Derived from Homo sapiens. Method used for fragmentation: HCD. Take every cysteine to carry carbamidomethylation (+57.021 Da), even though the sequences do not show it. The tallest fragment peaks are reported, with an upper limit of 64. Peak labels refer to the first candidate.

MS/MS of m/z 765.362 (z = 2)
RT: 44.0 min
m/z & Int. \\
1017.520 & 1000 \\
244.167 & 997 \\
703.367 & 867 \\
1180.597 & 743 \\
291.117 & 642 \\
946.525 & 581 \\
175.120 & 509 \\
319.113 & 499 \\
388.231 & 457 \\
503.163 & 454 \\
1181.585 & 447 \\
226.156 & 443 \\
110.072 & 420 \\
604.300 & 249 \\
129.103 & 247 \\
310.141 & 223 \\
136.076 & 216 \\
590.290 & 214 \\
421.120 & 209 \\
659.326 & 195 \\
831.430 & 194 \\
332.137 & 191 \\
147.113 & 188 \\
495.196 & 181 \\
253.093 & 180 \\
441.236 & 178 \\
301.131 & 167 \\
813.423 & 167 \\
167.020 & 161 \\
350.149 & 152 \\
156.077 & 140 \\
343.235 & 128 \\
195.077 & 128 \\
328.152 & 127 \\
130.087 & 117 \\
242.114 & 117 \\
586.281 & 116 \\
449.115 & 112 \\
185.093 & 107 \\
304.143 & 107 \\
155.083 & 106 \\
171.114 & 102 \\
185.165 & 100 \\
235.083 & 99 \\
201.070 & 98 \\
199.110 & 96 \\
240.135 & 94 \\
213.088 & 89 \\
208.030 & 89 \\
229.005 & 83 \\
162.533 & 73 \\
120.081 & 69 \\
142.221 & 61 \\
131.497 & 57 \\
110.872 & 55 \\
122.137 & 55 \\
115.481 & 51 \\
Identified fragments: 175.120 (y1 +R), 388.231 (y3 +VN), 590.290 (y5 +SD), 703.367 (y6 +L), 831.430 (y7 +Q), 1017.520 (y8 +W), 1180.597 (y9 +Y), 659.326 (y10(2+) +H), 213.088 (b2 +PN(deam)), 350.149 (b3 +H), 813.423 (y7-H2O), 195.077 (b2-H2O), 332.137 (b3-H2O), 495.196 (b4-H2O), 185.093 (a2), 253.093 (internal-N(deam)H), 301.131 (internal-HY), 110.072 (imm H), 136.076 (imm Y)
Call: PN(deam)HYWQLSDVNR, 0.99
Modifications: deamidation on N2
Chemical formula: C68H96N20O21
Explained intensity: 44%
Bond coverage: 8 of 11
From protein: Phosphatidylinositol-3-phosphate phosphatase MTMR7 (MTMR7, Q9Y216)
Residues: 142-153
Observed mass: 1528.709 Da